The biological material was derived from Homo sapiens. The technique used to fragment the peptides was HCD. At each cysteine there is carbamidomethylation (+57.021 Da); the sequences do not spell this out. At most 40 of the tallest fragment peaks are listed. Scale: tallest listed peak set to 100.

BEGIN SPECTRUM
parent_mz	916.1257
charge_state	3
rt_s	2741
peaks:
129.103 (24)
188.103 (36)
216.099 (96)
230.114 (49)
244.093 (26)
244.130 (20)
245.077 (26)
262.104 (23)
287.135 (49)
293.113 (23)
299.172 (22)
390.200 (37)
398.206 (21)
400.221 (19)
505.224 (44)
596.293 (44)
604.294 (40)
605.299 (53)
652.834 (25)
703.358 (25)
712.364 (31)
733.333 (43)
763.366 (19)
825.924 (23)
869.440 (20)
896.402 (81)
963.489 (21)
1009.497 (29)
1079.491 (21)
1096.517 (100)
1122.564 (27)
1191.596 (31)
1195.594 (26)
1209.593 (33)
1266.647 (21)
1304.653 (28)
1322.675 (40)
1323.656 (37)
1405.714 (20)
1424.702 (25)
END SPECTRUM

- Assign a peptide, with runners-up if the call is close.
  NTALETLHQNSITQVSIYEVDKQD (prob. 0.99)

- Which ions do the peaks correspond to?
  {"a2": 188.103, "b2": 216.099, "internal-TQ": 230.114, "y2-H2O": 244.093, "internal-DK": 244.130, "y2-NH3": 245.077, "y2": 262.104, "b3": 287.135, "internal-YE": 293.113, "y3": 390.200, "b4": 400.221, "y4": 505.224, "b11-H2O 2+": 596.293, "y5": 604.294, "b11 2+": 605.299, "b12-H2O 2+": 652.834, "b13-H2O 2+": 703.358, "b13 2+": 712.364, "y6": 733.333, "b15 2+": 825.924, "b16 2+": 869.440, "y7": 896.402, "y8": 1009.497, "y9-NH3": 1079.491, "y9": 1096.517, "b10": 1122.564, "b11-H2O": 1191.596, "y10": 1195.594, "b11": 1209.593, "b12-H2O": 1304.653, "b12": 1322.675, "y11": 1323.656, "b13-H2O": 1405.714, "y12": 1424.702}

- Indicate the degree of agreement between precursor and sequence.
  The mass error is +3.5 ppm, as the calculated m/z is 916.1225.

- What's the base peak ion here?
  m/z 1096.517: y9, the last 9 residues (SIYEVDKQD), charge 1+.

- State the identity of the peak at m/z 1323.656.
  m/z 1323.656 = y11; the last 11 residues (QVSIYEVDKQD), charge 1+.